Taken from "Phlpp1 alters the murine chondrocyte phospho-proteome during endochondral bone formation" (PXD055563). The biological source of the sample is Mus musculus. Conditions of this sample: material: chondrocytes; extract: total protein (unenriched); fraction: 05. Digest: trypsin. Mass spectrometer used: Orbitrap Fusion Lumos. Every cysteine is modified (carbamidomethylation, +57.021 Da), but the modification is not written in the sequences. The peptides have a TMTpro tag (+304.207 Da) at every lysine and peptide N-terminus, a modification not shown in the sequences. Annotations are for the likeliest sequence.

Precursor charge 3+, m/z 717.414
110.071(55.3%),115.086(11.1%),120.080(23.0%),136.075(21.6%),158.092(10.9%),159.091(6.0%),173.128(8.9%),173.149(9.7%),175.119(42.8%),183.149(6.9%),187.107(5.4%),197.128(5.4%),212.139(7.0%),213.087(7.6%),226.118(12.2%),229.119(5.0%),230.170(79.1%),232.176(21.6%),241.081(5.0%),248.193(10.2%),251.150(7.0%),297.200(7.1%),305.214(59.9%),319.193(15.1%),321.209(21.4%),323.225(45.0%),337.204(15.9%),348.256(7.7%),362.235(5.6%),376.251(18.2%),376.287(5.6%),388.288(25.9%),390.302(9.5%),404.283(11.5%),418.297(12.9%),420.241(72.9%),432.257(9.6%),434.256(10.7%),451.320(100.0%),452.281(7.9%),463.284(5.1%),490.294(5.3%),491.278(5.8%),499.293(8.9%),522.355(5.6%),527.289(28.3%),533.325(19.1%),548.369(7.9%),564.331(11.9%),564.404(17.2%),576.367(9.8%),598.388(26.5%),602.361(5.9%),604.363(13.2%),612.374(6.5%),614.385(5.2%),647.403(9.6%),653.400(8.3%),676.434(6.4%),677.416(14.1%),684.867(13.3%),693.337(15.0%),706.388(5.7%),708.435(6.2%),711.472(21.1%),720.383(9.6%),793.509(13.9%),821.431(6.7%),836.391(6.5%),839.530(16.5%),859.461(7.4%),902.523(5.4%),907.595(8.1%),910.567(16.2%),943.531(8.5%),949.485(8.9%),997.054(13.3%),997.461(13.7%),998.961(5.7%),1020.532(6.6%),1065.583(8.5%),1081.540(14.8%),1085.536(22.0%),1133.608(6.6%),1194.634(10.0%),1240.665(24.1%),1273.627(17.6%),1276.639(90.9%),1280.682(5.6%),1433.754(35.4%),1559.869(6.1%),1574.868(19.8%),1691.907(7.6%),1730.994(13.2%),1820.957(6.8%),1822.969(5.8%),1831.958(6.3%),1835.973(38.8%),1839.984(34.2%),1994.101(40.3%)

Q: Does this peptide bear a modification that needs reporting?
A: Yes, the peptide bears deamidation on N1.

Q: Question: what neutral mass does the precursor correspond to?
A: 2149.220 Da, the result of (m/z minus 1.00728) times 3.

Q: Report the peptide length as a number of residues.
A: It contains 12 residues.

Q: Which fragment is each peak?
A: y1 +K 451.320; y2 +F 598.388; y3 +L 711.472; y5 +GA 839.530; y6 +A 910.567; y11 1730.994; b1 +N(deam) 420.241; b4 +GTD 693.337; b6 +KD 1240.665; b8++ +AG 684.867; b9++ +A 720.383; immonium F 120.080; whole tag 305.214

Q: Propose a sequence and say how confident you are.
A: N(deam)GTDKDAGALFK - firm

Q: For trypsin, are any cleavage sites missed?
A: The count is 1, after K5.

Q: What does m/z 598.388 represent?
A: You are looking at y2 at m/z 598.388, which corresponds to the last 2 residues (FK), charge 1+.